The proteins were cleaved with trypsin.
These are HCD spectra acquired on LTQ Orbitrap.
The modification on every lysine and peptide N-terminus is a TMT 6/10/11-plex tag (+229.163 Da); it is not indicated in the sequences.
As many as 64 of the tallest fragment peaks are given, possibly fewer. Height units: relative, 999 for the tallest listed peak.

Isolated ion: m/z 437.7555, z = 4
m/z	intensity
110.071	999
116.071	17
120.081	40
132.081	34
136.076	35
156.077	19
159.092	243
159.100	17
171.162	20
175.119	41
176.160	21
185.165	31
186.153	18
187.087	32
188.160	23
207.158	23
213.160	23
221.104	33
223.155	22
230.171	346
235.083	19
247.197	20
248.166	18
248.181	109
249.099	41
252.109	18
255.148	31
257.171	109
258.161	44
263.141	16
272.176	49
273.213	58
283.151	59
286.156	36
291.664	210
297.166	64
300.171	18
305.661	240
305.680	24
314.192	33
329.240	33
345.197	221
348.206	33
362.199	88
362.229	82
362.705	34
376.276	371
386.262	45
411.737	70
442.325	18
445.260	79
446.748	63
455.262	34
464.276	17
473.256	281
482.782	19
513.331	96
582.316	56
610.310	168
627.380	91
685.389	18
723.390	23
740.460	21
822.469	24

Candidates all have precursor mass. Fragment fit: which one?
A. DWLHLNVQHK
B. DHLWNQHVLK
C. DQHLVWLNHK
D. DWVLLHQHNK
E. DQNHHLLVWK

Best fit: C
b and y ion matches: 5 for A, 2 for B, 14 for C, 5 for D and 3 for E.

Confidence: 99%
Fragment assignments: 110.071 = immonium H, 159.092 = immonium W, 185.165 = internal-LV-CO, 213.160 = internal-LV, 230.171 = tag ion, 252.109 = internal-NH, 257.171 = y2^2, 258.161 = internal-VW-CO, 272.176 = internal-WL-CO, 286.156 = internal-VW, 300.171 = internal-WL, 305.661 = b3^2, 305.680 = y3-NH3^2, 314.192 = y3^2, 345.197 = b1, 362.199 = b4^2, 376.276 = y1, 411.737 = b5^2, 445.260 = a2, 455.262 = y5-NH3^2, 473.256 = b2, 513.331 = y2, 582.316 = a3, 610.310 = b3, 627.380 = y3, 723.390 = b4, 740.460 = y4, 822.469 = b5